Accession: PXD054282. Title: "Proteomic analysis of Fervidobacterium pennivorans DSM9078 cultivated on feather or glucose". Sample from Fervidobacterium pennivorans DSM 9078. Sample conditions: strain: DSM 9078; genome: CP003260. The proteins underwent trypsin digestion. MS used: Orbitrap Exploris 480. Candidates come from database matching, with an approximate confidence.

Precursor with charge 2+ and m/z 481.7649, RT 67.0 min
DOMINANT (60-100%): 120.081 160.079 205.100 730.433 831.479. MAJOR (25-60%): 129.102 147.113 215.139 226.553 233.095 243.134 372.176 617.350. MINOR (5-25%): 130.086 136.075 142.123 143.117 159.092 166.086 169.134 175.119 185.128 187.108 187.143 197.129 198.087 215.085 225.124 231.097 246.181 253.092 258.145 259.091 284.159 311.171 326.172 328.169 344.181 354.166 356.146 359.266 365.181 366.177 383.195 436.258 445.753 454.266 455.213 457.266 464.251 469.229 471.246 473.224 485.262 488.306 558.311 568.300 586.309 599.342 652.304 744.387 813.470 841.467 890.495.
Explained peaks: 147.113 y1, 246.181 y2, 359.266 y3, 488.306 y4, 617.350 y5, 730.433 y6, 831.479 y7, 233.095 b2, 129.102 y1-H2O, 130.086 y1-NH3, 599.342 y5-H2O, 813.470 y7-H2O, 215.085 b2-H2O, 328.169 b3-H2O, 205.100 a2, 326.172 internal TLE-H2O, 344.181 internal TLE, 354.166 internal LEE-H2O, 372.176 internal LEE, 471.246 internal EELV, 473.224 internal TLEE, 485.262 internal LEEL
Leading candidate: MTLEELVK (near certain, 99%)
Modifications: none
Chemical formula: C42H75N9O14S
Calculated monoisotopic mass: 961.5154 Da
Precursor mass error: -0.2 ppm
Share of listed intensity explained: 48%
Protein: Large ribosomal subunit protein bL12 (rplL, H9UF10)
Residues: 1-8
Neutral mass: 961.515 Da
Stretches of unproven order: none